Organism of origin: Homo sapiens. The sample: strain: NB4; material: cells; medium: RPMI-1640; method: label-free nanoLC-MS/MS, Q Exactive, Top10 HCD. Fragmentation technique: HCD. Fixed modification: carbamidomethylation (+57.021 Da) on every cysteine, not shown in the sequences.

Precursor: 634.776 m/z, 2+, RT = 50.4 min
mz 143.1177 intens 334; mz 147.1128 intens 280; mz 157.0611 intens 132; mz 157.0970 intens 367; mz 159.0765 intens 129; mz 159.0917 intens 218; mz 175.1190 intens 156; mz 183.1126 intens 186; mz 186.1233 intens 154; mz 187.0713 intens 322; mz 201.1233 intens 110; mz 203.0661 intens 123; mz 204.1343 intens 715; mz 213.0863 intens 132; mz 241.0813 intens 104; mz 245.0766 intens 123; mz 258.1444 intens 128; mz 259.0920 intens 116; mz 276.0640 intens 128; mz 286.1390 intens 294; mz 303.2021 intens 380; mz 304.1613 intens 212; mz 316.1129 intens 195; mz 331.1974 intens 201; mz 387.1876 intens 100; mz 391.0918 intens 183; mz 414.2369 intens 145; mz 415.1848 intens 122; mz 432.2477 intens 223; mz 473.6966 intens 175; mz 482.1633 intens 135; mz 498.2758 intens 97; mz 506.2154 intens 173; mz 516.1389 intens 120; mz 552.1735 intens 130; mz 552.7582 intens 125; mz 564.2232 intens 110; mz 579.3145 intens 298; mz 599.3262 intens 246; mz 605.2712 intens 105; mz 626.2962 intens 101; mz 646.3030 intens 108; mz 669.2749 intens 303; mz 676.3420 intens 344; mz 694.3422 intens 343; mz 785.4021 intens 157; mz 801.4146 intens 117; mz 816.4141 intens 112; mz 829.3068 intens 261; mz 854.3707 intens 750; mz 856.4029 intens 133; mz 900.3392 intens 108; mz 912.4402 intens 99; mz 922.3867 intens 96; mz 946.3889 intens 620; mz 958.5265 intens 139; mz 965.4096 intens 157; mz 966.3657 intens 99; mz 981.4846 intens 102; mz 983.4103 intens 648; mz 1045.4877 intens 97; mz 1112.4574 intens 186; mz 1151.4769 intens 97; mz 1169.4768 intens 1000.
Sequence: VGEECDFEVGK 99%
Modifications: only the fixed ones | Matched intensity: 54% | Bond coverage: 10 of 10 | Protein: Tyrosine-protein kinase BAZ1B (BAZ1B, Q9UIG0) | Protein positions: 116-126 | Order not fixed by the main ion series: none
Ions assigned: y(10) (1169.4768) | y(7) (854.3707) | y(2) (204.1343) | y(8) (983.4103) | y(3) (303.2021) | b(2) (157.0970) | y(6) (694.3422) | int GE (187.0713) | y(5) (579.3145) | b(3) (286.1390) | y(1) (147.1128) | y(4) (432.2477) | int GEE (316.1129) | y(9) (1112.4574) | y(8)-H2O (965.4096) | y(2)-H2O (186.1233) | y(4)-H2O (414.2369) | int ECDF (552.1735) | int GE-CO (159.0765) | int CD (276.0640) | a(3) (258.1444) | b(4) (415.1848) | int EE (259.0920) | int EE-H2O (241.0813) | a(4) (387.1876) | y(10)-H2O (1151.4769)